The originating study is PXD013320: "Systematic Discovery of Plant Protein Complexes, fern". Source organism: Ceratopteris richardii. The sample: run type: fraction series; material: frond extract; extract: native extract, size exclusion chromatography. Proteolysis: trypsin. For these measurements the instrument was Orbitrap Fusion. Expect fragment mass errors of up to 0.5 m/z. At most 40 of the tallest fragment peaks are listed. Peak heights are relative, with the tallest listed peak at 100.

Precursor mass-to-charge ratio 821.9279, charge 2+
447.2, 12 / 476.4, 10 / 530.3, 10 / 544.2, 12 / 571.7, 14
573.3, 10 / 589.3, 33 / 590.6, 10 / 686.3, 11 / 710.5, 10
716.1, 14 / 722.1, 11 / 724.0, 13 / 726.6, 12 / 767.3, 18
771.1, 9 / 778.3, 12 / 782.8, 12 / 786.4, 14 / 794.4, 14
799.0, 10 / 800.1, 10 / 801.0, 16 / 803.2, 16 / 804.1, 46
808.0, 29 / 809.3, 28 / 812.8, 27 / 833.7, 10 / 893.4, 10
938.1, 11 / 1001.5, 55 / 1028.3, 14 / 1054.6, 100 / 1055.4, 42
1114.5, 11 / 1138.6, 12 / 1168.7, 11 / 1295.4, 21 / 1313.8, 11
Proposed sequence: SLM(+15.99)QIPDPAELASVR
Posterior probability: 99%
Modifications: oxidation on M3 | Molecular formula: C70H119N19O24S | Mass error: +1.0 ppm | Bonds covered: 5 of 14 | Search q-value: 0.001 | Taxon: Ceratopteris richardii | Precursor neutral mass: 1641.841 Da | Residues whose order the peaks leave open: Q4-I5, D7-R15
What each peak is:
- 1054.6: y10
- 1295.4: y12
- 722.1: y13²⁺
- 778.3: y14²⁺
- 589.3: b5
- 686.3: b6
- 812.8: parent-H2O²⁺
- 1055.4: y10 M+1